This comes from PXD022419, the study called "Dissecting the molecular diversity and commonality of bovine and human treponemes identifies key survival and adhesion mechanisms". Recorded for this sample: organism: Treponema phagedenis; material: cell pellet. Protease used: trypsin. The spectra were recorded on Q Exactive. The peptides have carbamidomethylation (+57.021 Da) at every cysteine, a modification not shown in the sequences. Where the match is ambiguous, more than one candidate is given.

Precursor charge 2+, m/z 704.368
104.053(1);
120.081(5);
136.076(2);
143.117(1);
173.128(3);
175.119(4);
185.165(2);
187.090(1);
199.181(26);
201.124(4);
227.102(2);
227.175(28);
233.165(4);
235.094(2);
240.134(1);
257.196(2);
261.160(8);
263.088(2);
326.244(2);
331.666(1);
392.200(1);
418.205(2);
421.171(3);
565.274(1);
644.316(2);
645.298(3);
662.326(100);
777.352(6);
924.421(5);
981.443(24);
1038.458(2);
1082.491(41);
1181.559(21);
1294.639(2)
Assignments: 662.33 = y6; 1082.49 = y10; 227.18 = b2; 199.18 = a2; 981.44 = y9; 1181.56 = y11; 777.35 = y7; 120.08 = immonium F; 924.42 = y8; 201.12 = internal-VT; 175.12 = y1; 421.17 = internal-TGFD; 645.30 = y6-NH3; 173.13 = internal-VT-CO; 418.21 = y4; 326.24 = b3; 1294.64 = y12; 644.32 = y6-H2O; 331.67 = y6^2; 565.27 = y5
Suggested sequence: ILVTGFDPFGGER
Assignment confidence: almost certain, 99%
Modifications: none
Calculated mass: 1406.7194 Da
Explained intensity: 90%
Source protein: Pyrrolidone-carboxylate peptidase (pcp, A0A0B7GRI8)
Protein positions: 3-15